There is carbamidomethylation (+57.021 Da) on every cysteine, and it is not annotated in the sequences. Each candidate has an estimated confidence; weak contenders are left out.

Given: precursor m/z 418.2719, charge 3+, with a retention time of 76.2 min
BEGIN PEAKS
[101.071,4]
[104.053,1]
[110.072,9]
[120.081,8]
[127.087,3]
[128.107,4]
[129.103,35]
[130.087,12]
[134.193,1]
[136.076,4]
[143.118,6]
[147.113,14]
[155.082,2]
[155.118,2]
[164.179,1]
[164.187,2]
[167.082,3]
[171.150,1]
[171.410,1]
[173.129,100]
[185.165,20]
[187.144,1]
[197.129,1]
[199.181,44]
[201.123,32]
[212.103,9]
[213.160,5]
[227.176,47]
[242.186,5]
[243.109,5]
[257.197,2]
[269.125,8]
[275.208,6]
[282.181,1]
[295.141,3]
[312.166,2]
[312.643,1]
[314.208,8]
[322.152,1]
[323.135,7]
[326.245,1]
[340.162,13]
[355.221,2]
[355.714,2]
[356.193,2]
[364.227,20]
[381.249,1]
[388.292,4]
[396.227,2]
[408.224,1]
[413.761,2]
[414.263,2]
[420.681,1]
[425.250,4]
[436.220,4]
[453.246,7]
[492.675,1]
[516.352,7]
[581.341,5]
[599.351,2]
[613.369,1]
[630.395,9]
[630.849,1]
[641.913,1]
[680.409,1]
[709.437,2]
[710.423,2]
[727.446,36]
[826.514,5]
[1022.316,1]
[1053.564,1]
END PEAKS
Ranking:
  SLLLVPNGALKK (0.99)
PTMs: none; Formula: C58H105N15O15; Calculated monoisotopic mass: 1251.7915 Da; Matched intensity: 83%; Cleavages seen: 9 of 11; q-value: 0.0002; Protein: COMM domain-containing protein 7 (Commd7, Q8BG94); Protein's organism: Mus musculus
Marked peaks: 129.103 [y1-18] | 130.087 [y1-17] | 147.113 [y1] | 173.129 [a2] | 185.165 [internal-LV-28] | 197.129 [internal-VP] | 199.181 [internal-LL-28] | 201.123 [b2] | 212.103 [internal-PN] | 213.160 [internal-LV] | 227.176 [internal-LL] | 242.186 [internal-LK] | 243.109 [internal-NGA] | 257.197 [y2-18] | 269.125 [internal-PNG] | 275.208 [y2] | 314.208 [b3] | 326.245 [internal-LLV] | 340.162 [internal-PNGA] | 355.714 [y7-17(2+)] | 356.193 [internal-NGAL] | 364.227 [y7(2+)] | 388.292 [y3] | 413.761 [y8(2+)] | 414.263 [y8(2+) iso1] | 453.246 [internal-PNGAL] | 516.352 [y5] | 581.341 [internal-PNGALK] | 613.369 [y6-17] | 630.395 [y6] | 710.423 [y7-17] | 727.446 [y7] | 826.514 [y8]

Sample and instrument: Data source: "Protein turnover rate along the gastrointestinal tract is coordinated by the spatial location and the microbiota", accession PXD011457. The sample was sourced from Mus musculus. Recorded for this sample: fraction: SAX fraction pH 11. Digestion of the proteins employed trypsin. The method of fragmentation was HCD.